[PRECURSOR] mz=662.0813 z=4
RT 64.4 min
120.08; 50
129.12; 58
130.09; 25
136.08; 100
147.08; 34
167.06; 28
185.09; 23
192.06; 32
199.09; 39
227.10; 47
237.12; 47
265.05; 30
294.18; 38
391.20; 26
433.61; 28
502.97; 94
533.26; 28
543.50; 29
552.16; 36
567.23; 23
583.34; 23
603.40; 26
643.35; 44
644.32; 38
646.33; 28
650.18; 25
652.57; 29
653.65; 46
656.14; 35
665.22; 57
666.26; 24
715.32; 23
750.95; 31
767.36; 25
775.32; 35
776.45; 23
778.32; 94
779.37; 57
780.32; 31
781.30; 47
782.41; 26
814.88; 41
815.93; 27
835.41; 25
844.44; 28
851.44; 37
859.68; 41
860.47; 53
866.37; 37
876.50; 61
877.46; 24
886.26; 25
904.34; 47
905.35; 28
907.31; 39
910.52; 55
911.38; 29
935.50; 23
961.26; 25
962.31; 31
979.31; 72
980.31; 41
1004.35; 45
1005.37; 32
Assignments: 129.12: y1-H2O; 147.08: y1; 167.06: a1; 391.20: b6^2; 533.26: y5; 646.33: y6; 652.57: b5; 775.32: y7; 776.45: y7 M+1; 781.30: b6; 782.41: b6 M+1; 814.88: b13^2; 876.50: y15^2; 904.34: y8; 905.35: y8 M+1
Best match: H[Carbamidomethyl]KLESEISEM[Oxidation]KQDIEELDSALK (confidence 0.15) or [Carbamidomethyl]-HKLESEISEM[Oxidation]KQDIEELDSALK (confidence 0.10) or HKLE[Carbamidomethyl]SEISEM[Oxidation]KQDIEELDSALK (confidence 0.05)
Measured neutral mass: 2644.296 Da

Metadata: Sample species: Exaiptasia diaphana. Experimental condition: material: host tissue fraction (symbionts removed). Peptides were generated by digestion with trypsin. Mass spectrometer: Orbitrap Fusion Lumos. Fragmentation method: HCD. Expect fragment mass errors of up to 0.5 m/z.